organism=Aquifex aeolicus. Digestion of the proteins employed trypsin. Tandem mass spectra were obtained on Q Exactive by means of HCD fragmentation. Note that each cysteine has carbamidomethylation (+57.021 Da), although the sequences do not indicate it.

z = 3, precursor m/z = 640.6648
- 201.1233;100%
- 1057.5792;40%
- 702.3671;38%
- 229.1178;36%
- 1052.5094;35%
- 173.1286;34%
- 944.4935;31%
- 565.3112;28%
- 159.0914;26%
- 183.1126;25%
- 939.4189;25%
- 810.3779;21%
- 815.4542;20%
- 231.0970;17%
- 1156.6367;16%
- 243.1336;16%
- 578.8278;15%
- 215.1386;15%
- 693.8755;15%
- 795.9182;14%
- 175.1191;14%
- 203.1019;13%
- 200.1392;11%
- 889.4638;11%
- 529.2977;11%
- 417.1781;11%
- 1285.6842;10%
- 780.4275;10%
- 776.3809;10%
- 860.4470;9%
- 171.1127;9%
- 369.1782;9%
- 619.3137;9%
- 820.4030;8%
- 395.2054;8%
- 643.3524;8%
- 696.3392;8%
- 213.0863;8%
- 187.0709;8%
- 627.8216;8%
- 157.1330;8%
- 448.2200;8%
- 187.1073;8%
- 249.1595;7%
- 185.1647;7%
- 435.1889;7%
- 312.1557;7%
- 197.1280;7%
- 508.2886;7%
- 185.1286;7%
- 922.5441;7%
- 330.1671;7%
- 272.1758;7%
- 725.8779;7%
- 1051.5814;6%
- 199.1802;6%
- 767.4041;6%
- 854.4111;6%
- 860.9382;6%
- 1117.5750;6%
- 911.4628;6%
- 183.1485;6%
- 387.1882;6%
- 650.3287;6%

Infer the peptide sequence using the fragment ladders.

For the precursor at m/z 640.6648 in charge state 3+, the neutral mass is 1918.973 Da.

y ladder, read from the C-terminal end, beginning with water plus a proton (19.018):
y1 175.1191: +156.1013 = R
y3 395.2054: +220.0863 = possibly G + Y
y4 508.2886: +113.0832 = L/I
y5 565.3112: +57.0226 = G
y6 702.3671: +137.0559 = H
y7 815.4542: +113.0871 = L/I
y8 944.4935: +129.0393 = E
y9 1057.5792: +113.0857 = L/I
y10 1156.6367: +99.0575 = V
y11 1285.6842: +129.0475 = E
The gap from the last y ion to the whole peptide (MH+) is 634.30, which corresponds to a gap of unknown composition

In the b series, reading runs from the N-terminus and begins at a proton (1.007):
b2 201.1233: +200.1160 = possibly L/I + S, or T + V
b3 330.1671: +129.0438 = E
b4 387.1882: +57.0211 = G

The complement of y 1285.6842 lies 248.11 from b 387.1882: possibly F + T

That gives <gap 200.1160>EG<gap 248.11>EVLELHGL<gap 220.0863>R; these steps do not settle the rest. L = Leu or Ile.

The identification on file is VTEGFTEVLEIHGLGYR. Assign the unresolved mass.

200.1160 = VT (calculated 200.116)
248.11 = FT (calculated 248.116)
220.0863 = GY (calculated 220.085)
Whole peptide: calculated 1918.979 Da, measured 1918.973.

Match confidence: very high, 99%
Peak identities:
y1: 175.1191
y3: 395.2054
y4: 508.2886
y5: 565.3112
y6: 702.3671
y7: 815.4542
y8: 944.4935
y9: 1057.5792
y9(2+): 529.2977
y10: 1156.6367
y10(2+): 578.8278
y11: 1285.6842
y11(2+): 643.3524
y12(2+): 693.8755
y13(2+): 767.4041
y14(2+): 795.9182
y15(2+): 860.4470
b2: 201.1233
b3: 330.1671
b4: 387.1882
b2-H2O: 183.1126
b3-H2O: 312.1557
b4-H2O: 369.1782
a2: 173.1286
internal-GL: 171.1127
internal-EG: 187.0709
internal-TE-CO: 203.1019
internal-TE-H2O: 213.0863
internal-LE-CO: 215.1386
internal-EV: 229.1178
internal-TE: 231.0970
internal-LE: 243.1336
internal-TEGF: 435.1889